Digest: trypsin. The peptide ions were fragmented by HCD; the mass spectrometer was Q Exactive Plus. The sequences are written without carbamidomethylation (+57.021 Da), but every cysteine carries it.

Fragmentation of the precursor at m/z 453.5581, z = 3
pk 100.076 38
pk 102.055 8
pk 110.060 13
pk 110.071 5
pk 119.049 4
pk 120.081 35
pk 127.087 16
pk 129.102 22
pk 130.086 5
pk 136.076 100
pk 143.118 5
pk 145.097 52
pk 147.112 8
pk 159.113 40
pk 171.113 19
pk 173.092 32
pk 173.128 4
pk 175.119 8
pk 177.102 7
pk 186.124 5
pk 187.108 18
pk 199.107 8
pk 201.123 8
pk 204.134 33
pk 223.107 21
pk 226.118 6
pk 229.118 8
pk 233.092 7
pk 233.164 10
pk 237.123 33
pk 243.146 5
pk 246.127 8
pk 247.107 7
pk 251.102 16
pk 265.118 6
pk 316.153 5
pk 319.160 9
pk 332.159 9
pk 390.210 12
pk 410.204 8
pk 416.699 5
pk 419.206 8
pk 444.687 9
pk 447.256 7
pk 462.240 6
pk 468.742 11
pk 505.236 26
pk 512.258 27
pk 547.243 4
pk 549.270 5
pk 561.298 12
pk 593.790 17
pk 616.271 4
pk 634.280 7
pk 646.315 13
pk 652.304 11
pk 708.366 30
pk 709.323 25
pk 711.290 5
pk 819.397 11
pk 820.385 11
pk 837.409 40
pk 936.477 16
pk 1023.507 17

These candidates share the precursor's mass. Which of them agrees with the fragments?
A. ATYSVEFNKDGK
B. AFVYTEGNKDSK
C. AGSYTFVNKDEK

A
Match counts for b and y ions: 14 for A, 1 for B and 1 for C.

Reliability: 99%
Matched peaks: 147.112 (y1 +K) | 204.134 (y2 +G) | 319.160 (y3 +D) | 447.256 (y4 +K) | 561.298 (y5 +N) | 708.366 (y6 +F) | 837.409 (y7 +E) | 419.206 (y7^2) | 936.477 (y8 +V) | 468.742 (y8^2) | 1023.507 (y9 +S) | 512.258 (y9^2) | 593.790 (y10^2 +Y) | 173.092 (b2 +AT) | 129.102 (y1-H2O) | 130.086 (y1-NH3) | 186.124 (y2-H2O) | 187.108 (y2-NH3) | 819.397 (y7-H2O) | 820.385 (y7-NH3) | 410.204 (y7-H2O^2) | 145.097 (a2) | 201.123 (int(VE-CO)) | 223.107 (int(YS-CO)) | 229.118 (int(VE)) | 233.092 (int(YS-H2O)) | 237.123 (int(TY-CO)) | 243.146 (int(NK)) | 247.107 (int(TY-H2O)) | 251.102 (int(YS)) | 265.118 (int(TY)) | 316.153 (int(SVE)) | 390.210 (int(FNK)) | 505.236 (int(FNKD)) | 102.055 (Imm-E) | 120.081 (Imm-F) | 136.076 (Imm-Y)